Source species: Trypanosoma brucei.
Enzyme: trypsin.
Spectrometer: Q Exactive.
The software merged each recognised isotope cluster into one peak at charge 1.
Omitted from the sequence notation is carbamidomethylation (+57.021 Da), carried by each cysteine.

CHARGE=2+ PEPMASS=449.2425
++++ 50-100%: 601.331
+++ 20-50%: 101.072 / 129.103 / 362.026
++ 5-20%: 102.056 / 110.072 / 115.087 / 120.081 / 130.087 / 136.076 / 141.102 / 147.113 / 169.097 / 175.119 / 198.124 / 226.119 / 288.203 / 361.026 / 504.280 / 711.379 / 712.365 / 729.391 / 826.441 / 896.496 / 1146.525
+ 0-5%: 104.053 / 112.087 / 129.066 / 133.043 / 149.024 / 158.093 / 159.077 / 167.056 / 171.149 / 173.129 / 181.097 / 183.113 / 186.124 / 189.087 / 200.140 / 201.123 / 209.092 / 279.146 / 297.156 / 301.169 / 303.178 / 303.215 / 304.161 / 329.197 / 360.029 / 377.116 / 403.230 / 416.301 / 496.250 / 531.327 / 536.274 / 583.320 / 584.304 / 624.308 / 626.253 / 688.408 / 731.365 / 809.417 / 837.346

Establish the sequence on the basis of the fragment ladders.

The neutral mass is 896.470 Da for the 2+ precursor at m/z 449.2425.

From a start of water plus a proton (19.018), the y ions read from the C-terminal end:
y1 175.119: +156.101 = R
y2 304.161: +129.042 = E
y3 403.230: +99.069 = V
y4 504.280: +101.050 = T
y5 601.331: +97.051 = P
y6 729.391: +128.060 = Q
y7 826.441: +97.050 = P
Subtract the last y ion from the whole peptide (MH+): 71.04 = A

The b ions, taken from the N-terminus, build up from a proton (1.007):
b2 169.097: +168.090 = a gap (could be A + P, in either order)
b3 297.156: +128.059 = Q

Peptide match APQPTVER; calc. mass 896.472 Da.

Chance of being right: 99%
Annotated peaks: 175.12 -> y1, 304.16 -> y2, 403.23 -> y3, 504.28 -> y4, 601.33 -> y5, 301.17 -> y5++, 729.39 -> y6, 826.44 -> y7, 169.10 -> b2, 297.16 -> b3, 158.09 -> y1-NH3, 583.32 -> y5-H2O, 584.30 -> y5-NH3, 711.38 -> y6-H2O, 712.37 -> y6-NH3, 809.42 -> y7-NH3, 279.15 -> b3-H2O, 141.10 -> a2, 173.13 -> internal-TV-CO, 183.11 -> internal-TV-H2O, 198.12 -> internal-PQ-CO, 201.12 -> internal-TV, 226.12 -> internal-PQ, 101.07 -> immonium Q, 102.06 -> immonium E, 112.09 -> immonium R-NH3